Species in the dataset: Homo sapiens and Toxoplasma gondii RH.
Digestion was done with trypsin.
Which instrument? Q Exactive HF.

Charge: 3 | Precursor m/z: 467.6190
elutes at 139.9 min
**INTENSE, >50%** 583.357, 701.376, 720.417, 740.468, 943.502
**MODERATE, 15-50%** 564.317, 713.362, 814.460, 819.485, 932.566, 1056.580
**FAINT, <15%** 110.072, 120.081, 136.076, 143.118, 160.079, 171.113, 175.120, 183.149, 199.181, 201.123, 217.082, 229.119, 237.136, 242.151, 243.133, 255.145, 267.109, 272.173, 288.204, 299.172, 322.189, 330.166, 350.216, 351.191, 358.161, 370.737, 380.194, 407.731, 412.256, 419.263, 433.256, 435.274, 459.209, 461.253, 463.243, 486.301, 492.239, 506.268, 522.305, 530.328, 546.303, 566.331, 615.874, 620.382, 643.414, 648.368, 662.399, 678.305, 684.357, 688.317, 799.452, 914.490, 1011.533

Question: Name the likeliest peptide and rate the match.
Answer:
- GLGLQLVHPTIPR (99%)

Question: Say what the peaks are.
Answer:
- y1, 175.120
- y2, 272.173
- y4, 486.301
- y5, 583.357
- y6, 720.417
- y7, 819.485
- y8, 932.566
- y11 2+, 615.874
- b2, 171.113
- y2-NH3, 255.145
- y5-NH3, 566.331
- y9-NH3 2+, 522.305
- a2, 143.118
- int(GLQ), 299.172
- int(LVH), 350.216
- int(LGLQ), 412.256
- imm H, 110.072